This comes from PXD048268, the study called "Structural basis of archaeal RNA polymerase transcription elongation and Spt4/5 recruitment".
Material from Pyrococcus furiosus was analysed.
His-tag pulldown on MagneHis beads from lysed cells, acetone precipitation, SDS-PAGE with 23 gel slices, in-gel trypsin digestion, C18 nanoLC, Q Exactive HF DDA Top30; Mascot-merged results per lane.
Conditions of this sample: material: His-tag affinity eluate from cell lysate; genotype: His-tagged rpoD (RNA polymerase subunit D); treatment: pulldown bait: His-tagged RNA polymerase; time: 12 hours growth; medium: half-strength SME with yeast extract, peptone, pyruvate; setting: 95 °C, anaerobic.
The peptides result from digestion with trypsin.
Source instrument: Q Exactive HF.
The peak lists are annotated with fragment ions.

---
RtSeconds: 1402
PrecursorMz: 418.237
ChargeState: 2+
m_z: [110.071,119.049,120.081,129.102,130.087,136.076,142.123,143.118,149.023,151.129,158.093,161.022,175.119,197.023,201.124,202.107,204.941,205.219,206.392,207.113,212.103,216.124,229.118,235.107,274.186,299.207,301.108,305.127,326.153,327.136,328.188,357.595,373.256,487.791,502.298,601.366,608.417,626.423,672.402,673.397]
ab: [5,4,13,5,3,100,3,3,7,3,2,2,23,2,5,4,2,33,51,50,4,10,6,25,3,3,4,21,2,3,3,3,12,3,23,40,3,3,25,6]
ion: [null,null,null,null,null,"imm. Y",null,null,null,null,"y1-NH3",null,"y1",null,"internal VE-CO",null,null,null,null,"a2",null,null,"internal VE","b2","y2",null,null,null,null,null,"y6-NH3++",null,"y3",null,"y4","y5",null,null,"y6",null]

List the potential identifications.
YAVEVVR
Assignment confidence: very strong, 99%
Other candidates: none